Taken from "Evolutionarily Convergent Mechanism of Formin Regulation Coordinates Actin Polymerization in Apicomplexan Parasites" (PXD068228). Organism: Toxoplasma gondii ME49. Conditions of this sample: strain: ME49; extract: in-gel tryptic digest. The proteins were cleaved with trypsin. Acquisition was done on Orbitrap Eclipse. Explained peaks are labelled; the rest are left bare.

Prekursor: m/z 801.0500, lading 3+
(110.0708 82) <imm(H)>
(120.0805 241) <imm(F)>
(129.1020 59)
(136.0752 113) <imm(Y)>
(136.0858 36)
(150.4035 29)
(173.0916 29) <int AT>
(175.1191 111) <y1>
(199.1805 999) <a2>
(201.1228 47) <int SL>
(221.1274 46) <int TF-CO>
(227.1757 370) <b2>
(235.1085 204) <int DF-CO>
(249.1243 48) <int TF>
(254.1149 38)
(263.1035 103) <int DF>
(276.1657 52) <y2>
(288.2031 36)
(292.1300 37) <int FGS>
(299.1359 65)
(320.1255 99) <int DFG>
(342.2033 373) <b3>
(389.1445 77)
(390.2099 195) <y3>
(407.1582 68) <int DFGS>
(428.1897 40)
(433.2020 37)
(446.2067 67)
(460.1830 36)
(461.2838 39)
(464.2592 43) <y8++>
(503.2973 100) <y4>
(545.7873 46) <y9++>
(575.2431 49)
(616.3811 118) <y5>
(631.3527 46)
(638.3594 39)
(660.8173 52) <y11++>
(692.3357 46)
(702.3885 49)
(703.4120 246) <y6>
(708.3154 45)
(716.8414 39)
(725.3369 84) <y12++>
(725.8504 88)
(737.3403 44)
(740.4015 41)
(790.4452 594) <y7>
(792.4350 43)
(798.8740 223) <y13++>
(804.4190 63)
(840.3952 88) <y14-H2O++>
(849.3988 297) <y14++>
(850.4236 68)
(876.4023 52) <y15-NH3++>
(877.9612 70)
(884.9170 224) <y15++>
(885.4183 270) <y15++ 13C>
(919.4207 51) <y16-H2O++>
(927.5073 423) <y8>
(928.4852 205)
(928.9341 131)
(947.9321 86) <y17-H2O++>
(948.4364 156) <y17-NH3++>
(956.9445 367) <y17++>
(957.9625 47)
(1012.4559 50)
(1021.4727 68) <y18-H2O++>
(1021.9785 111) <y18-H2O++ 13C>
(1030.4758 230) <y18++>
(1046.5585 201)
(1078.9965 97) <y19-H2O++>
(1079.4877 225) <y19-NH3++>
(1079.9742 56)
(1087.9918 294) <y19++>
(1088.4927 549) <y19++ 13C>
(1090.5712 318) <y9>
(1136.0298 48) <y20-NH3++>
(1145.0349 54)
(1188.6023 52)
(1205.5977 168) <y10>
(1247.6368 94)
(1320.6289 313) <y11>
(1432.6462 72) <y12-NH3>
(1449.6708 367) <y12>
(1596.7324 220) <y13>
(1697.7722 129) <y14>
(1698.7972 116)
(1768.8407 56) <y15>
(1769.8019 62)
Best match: IIDFGSATFEDDYHSSLINTR
Posterior probability: 99%
Modified residues: none | Molecular formula: C106H157N27O37 | Monoisotopic mass: 2400.1234 Da | Precursor mass error: +2.0 ppm | Intensity explained: 81% | Protein match: Cell-cycle-associated protein kinase CLK, putative (TGME49_224480, S8F0F6) | Protein positions: 1500-1520 | Order not shown by the fragments: G5-S6